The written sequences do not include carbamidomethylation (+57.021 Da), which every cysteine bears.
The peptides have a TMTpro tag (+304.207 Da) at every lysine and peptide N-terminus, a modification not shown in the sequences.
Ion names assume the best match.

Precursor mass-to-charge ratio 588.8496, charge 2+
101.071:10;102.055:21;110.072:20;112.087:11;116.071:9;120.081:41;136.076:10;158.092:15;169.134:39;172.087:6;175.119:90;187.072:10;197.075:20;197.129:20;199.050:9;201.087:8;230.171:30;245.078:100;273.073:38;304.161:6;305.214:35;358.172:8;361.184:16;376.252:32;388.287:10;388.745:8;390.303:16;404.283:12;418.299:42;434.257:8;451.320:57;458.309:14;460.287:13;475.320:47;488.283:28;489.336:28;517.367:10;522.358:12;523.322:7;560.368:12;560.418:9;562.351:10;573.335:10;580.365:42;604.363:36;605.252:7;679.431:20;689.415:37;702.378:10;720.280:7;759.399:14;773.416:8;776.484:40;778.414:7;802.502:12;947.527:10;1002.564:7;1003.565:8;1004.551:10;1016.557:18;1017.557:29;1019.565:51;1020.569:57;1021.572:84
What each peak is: 175.119 -> y1+ +R, 304.161 -> y2+ +E, 488.283 -> y4+ +LA, 759.399 -> y7+ +AAE, 418.299 -> b1+ +L, 489.336 -> b2+ +A, 560.368 -> b3+ +A, 689.415 -> b4+ +E, 802.502 -> b5+ +L, 158.092 -> y1-NH3+, 358.172 -> y3-NH3+, 390.303 -> a1+, 102.055 -> immonium E, 112.087 -> immonium R-NH3, 305.214 -> whole tag
Sequence: LAAELAER
Confidence: near certain
Alternative assignments: none in contention
Mods: only the fixed ones
Theoretical neutral mass: 1175.6835 Da
Error: +1.0 ppm
Share of listed intensity explained: 25%
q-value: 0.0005
Observed mass: 1175.685 Da
Stretches of unproven order: none

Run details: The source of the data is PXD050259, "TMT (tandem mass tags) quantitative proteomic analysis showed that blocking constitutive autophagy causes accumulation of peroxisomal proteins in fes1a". Origin (species): Arabidopsis thaliana. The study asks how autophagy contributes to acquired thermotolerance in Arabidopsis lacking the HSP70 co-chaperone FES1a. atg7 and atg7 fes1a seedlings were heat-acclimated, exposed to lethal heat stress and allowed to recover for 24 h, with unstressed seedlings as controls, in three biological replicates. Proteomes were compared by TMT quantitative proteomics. Conditions of this sample: material: seedlings; medium: MS solid medium. Digestion of the proteins employed trypsin. Fragment spectra were generated by HCD and measured on Q Exactive HF.